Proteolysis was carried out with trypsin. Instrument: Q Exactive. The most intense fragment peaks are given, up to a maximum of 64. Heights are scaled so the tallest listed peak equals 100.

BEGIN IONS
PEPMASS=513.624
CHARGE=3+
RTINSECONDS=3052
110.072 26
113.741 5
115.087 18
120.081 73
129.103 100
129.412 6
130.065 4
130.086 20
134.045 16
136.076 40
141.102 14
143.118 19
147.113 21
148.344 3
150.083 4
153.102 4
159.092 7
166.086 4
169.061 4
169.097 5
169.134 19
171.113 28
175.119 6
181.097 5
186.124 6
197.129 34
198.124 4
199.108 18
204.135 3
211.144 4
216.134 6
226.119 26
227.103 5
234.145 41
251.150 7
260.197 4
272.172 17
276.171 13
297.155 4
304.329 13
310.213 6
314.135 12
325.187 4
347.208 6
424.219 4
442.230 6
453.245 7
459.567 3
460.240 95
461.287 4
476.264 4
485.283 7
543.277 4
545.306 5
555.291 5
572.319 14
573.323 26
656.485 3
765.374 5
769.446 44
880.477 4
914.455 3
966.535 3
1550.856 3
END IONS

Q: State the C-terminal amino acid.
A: Lysine (K).

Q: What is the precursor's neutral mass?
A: In daltons, 1537.850, from (m/z − 1.00728) × 3.

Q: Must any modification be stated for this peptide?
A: No.

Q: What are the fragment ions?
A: 147.11 y1, 234.15 y2, 460.24 y4, 573.32 y5, 769.45 y7, 276.17 b2, 347.21 b3, 572.32 b5, 966.54 b9, 129.10 y1-H2O, 130.09 y1-NH3, 216.13 y2-H2O, 442.23 y4-H2O, 555.29 b5-NH3, 141.10 internal AP-CO, 169.10 internal AP, 169.13 internal PV-CO, 171.11 internal PT-CO, 181.10 internal PT-H2O, 197.13 internal PV, 198.12 internal PQ-CO, 199.11 internal PT, 211.14 internal IP, 226.12 internal PQ, 227.10 internal PE, 297.16 internal APQ, 310.21 internal PVI, 314.14 internal PES, 424.22 internal PQPT, 120.08 imm F

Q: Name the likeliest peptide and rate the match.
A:
1) FKAPQPTPVIPESK | firm, 99%